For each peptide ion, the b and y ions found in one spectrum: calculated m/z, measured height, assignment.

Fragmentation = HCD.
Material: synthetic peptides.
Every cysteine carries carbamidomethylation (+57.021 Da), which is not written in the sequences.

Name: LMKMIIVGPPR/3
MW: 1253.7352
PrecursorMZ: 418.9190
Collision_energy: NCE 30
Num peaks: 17
175.119 11 y1
185.116 6 y3++
213.627 4 y4++
245.132 5 b2
263.161 4 y5++
272.172 11 y2
369.224 22 y3
373.227 10 b3
426.246 100 y4
504.267 14 b4
525.314 64 y5
571.333 1 y10++
617.351 29 b5
638.398 6 y6
730.435 12 b6
751.482 2 y7
882.523 4 y8

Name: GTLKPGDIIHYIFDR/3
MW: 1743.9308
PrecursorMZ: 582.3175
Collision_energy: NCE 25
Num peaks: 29
159.076 2 b2
175.119 11 y1
272.160 1 b3
290.146 1 y2
400.255 3 b4
425.714 38 y6++
437.214 6 y3
482.256 5 y7++
516.795 28 b10++
538.798 20 y8++
550.298 17 y4
596.311 1 y9++
598.327 14 b11++
624.822 3 y10++
654.869 4 b12++
669.357 14 b7
673.349 100 y11++
713.362 34 y5
728.403 1 b13++
737.396 14 y12++
782.441 12 b8
785.917 9 b14++
793.938 3 y13++
850.421 16 y6
895.525 14 b9
963.505 2 y7
1032.584 1 b10
1076.589 1 y8
1345.690 1 y11

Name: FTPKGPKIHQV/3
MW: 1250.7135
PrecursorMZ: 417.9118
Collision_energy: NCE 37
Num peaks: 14
118.086 32 y1
246.145 30 y2
249.123 30 b2
361.221 6 y6++
383.204 100 y3
389.732 5 y7++
453.780 14 y8++
496.288 13 y4
502.306 19 y9++
552.830 5 y10++
624.383 7 y5
721.436 24 y6
778.457 74 y7
906.552 27 y8

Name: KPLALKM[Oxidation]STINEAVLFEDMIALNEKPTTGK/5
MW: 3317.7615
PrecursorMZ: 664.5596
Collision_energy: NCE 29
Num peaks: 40
147.113 4 y1
204.134 6 y2
226.155 4 b2
305.182 4 y3
339.239 4 b3
405.237 1 b11+++
410.276 4 b4
437.735 4 y8++
448.251 9 b12+++
471.931 4 b13+++
493.789 3 b9++
494.277 10 y9++
503.282 27 y5
504.953 1 b14+++
523.360 13 b5
529.796 24 y10++
550.331 9 b10++
565.287 10 y15+++
586.338 27 y11++
602.982 6 y16+++
607.352 22 b11++
631.377 11 y6
651.858 20 y12++
671.874 52 b12++
707.392 100 b13++
709.371 55 y13++
756.926 84 b14++
760.420 8 y7
773.893 63 y14++
813.468 29 b15++
847.427 74 y15++
874.463 17 y8
887.003 5 b16++
903.969 30 y16++
953.503 10 y17++
987.547 14 y9
1009.037 4 b18++
1058.584 22 y10
1099.654 3 b10
1171.668 4 y11

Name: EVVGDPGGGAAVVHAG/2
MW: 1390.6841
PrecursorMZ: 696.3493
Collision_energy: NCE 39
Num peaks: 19
147.076 2 y2
229.118 100 b2
284.135 86 y3
328.187 7 b3
383.204 51 y4
385.208 6 b4
446.735 24 y11++
482.272 44 y5
500.235 2 b5
553.309 10 y6
624.346 3 y7
654.309 1 b7
681.368 4 y8
738.389 9 y9
795.411 20 y10
892.464 40 y11
1007.490 1 y12
1064.512 5 y13
1163.580 2 y14

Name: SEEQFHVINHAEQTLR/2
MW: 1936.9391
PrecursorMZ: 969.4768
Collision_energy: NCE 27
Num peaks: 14
175.119 23 y1
621.251 25 b5
659.355 26 y11++
717.389 26 y6
732.889 25 y12++
758.310 44 b6
854.448 23 y7
857.379 50 b7
968.491 80 y8
970.463 100 b8
1081.575 81 y9
1180.643 59 y10
1317.702 49 y11
1549.703 20 b13

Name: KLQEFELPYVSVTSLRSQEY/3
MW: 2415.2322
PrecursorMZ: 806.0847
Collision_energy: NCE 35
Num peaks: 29
182.081 44 y1
242.186 4 b2
311.124 3 y2
370.245 5 b3
388.203 3 b6++
444.745 6 b7++
493.271 18 b8++
499.287 6 b4
574.803 2 b9++
624.337 4 b10++
646.356 7 b5
667.853 3 b11++
682.315 21 y5
767.911 2 b13++
775.398 32 b6
795.400 21 y6
821.428 2 y14++
882.432 42 y7
888.483 100 b7
946.020 4 b16++
983.479 82 y8
1053.565 4 b18++
1082.548 14 y9
1118.086 3 b19++
1148.599 29 b9
1169.580 40 y10
1247.667 6 b10
1268.648 9 y11
1334.699 3 b11

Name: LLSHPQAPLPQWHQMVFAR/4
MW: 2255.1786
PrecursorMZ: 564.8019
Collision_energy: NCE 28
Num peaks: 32
175.119 4 y1
227.175 10 b2
338.692 5 b6++
374.211 5 b7++
393.224 5 y3
422.737 19 b8++
433.885 13 y10+++
444.729 5 y7++
451.266 4 b4
492.293 4 y4
503.931 4 y12+++
537.769 7 y8++
601.798 2 y9++
602.647 14 y15+++
623.333 7 y5
648.333 6 y16+++
650.324 100 y10++
676.378 6 b6
677.344 37 y17+++
706.866 7 y11++
715.039 34 y18+++
747.415 34 b7
751.392 10 y6
753.404 1 b13++
755.393 21 y12++
790.911 10 y13++
844.468 3 b8
888.451 12 y7
903.467 35 y15++
957.552 5 b9
1074.530 9 y8
1299.641 5 y10

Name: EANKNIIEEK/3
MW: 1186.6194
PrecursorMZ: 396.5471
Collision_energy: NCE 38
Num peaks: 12
147.113 100 y1
201.087 4 b2
259.645 2 y4++
276.155 67 y2
315.130 3 b3
405.198 39 y3
443.225 5 b4
518.282 48 y4
557.268 13 b5
631.366 6 y5
670.352 3 b6
745.409 4 y6